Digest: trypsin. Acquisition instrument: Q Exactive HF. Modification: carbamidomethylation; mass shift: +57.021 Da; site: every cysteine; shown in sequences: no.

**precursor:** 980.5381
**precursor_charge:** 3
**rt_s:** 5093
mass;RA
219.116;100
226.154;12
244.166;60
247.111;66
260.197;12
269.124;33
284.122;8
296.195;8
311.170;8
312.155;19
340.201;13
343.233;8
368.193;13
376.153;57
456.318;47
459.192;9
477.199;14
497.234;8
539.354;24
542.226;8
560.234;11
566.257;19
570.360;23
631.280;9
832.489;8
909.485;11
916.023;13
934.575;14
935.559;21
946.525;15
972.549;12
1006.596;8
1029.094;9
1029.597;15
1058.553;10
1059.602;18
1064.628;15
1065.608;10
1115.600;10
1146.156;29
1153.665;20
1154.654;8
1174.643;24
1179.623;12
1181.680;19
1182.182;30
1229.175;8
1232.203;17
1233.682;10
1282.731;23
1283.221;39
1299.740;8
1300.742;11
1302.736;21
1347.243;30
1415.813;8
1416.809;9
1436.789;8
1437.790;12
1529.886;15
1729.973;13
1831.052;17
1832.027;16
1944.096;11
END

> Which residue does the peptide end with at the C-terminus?
Lysine, K.

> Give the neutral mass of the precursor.
2938.592 Da = 3 × (m/z − 1.00728).

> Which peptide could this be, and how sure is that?
M(+15.99)VETTAYALLTSLNLKDINYVNPVIK, probability 0.90

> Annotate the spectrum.
219.116	a2
247.111	b2
376.153	b3
456.318	y4
1182.182	y21^2 isotope
1347.243	y24^2
1146.156	y20^2
1174.643	y10
1282.731	y23^2
570.360	y5
1302.736	y11
1181.680	y21^2
312.155	b3-64
1059.602	y9
1831.052	y16
1232.203	y22^2
1064.628	y19^2
1029.597	y18^2 isotope
946.525	y8
1529.886	y13
477.199	b4
916.023	y16^2
1729.973	y15
972.549	y17^2
260.197	y2
1944.096	y17
560.234	b5-18
1029.094	y18^2
459.192	b4-18
1416.809	y12 isotope
631.280	b6-18
311.170	internal VNP
832.489	y7
1415.813	y12

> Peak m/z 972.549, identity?
m/z 972.549 is due to y17^2, that is, the last 17 residues (LTSLNLKDINYVNPVIK), charge 2+.

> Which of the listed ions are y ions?
y2, y4, y5, y7, y8, y9, y10, y11, y12, y13, y15, y16, y17, y18, y19, y20, y21, y22, y23 and y24.

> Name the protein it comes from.
Complement C5 (C5, P01031), residues 1247 to 1272.